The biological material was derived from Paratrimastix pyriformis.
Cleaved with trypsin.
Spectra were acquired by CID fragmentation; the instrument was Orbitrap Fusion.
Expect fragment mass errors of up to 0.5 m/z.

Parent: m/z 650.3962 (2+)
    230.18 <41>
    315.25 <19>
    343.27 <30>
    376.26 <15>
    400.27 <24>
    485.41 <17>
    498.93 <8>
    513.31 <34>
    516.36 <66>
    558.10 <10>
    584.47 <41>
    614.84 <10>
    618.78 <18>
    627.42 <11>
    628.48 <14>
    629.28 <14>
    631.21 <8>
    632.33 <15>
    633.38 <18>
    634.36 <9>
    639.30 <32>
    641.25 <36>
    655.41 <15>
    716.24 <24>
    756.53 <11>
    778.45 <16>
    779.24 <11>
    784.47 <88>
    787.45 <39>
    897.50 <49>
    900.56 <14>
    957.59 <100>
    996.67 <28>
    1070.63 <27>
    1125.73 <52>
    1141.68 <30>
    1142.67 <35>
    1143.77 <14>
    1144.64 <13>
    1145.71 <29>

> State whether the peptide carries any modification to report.
Yes, the peptide is modified: a TMT 6/10/11-plex tag on the N-terminus.

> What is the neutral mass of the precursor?
Neutral mass = 2 × (m/z − 1.00728) = 1298.778 Da.

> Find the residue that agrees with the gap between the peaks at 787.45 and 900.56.
The gap equals 113.11 and corresponds to leucine or isoleucine (L/I), which has a residue mass of 113.08.

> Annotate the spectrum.
  315.25 a(1)
  343.27 b(1)
  400.27 b(2)
  485.41 a(3)
  513.31 b(3)
  516.36 y(4)
  584.47 b(4)
  627.42 a(5) or y(5)-H2O
  641.25 prec-H2O++
  655.41 b(5)
  756.53 a(6)
  784.47 b(6)
  787.45 y(7)
  897.50 b(7)
  900.56 y(8)
  957.59 y(9)
  996.67 b(8)
  1125.73 b(9)

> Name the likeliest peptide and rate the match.
(+229.16)-LGLAAELVER - high, 99%

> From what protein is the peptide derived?
Phosphoenolpyruvate synthase (PAPYR_4885, A0ABQ8UKY7), residues 1528 to 1537; it is shared, with other genes numbering 1.

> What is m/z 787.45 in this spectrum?
Peak m/z 787.45 -> y(7): the last 7 residues (AAELVER), charge 1+.